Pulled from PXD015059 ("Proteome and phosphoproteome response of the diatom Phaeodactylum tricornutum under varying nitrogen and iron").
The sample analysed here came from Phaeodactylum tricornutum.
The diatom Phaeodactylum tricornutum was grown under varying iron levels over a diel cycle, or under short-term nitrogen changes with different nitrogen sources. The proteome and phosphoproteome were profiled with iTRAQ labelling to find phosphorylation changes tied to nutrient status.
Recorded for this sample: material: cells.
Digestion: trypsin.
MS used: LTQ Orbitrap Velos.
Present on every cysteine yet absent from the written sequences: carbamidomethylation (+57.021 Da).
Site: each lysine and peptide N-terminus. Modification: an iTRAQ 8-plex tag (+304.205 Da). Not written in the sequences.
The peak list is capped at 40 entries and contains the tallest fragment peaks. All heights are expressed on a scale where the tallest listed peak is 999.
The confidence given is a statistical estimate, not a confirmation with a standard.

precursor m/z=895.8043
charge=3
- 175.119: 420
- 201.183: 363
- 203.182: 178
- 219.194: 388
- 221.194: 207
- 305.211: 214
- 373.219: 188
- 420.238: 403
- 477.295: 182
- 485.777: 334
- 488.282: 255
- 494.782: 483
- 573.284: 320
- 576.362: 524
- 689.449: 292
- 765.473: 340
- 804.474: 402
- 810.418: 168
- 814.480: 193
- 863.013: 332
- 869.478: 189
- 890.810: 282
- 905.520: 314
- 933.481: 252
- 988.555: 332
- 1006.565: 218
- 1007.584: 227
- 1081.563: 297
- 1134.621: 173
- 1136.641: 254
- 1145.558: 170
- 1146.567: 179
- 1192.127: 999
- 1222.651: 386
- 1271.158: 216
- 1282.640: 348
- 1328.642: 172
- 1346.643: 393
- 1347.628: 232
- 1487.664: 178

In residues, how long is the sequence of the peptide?
23 residues in total.

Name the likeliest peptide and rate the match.
TAVIDTTFSVGSGPDGM[Oxidation]LQALER
Probability: 90%

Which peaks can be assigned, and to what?
576.362 -> b3, 175.119 -> y1, 804.474 -> b5, 1346.643 -> y13, 1222.651 -> b9-18, 1282.640 -> y13-64, 988.555 -> b7-18, 573.284 -> y10^2+, 905.520 -> b6, 1081.563 -> y10-64, 689.449 -> b4, 488.282 -> y4, 933.481 -> y8, 1006.565 -> b7, 305.211 -> intact tag, 869.478 -> y8-64, 477.295 -> b2, 1146.567 -> y10 M+1, 1145.558 -> y10

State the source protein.
glutamate synthase (ferredoxin) (GltX, B7GAZ5), residues 663 to 685.

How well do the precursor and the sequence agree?
Error in ppm: +10.3 (calculated m/z 895.7951).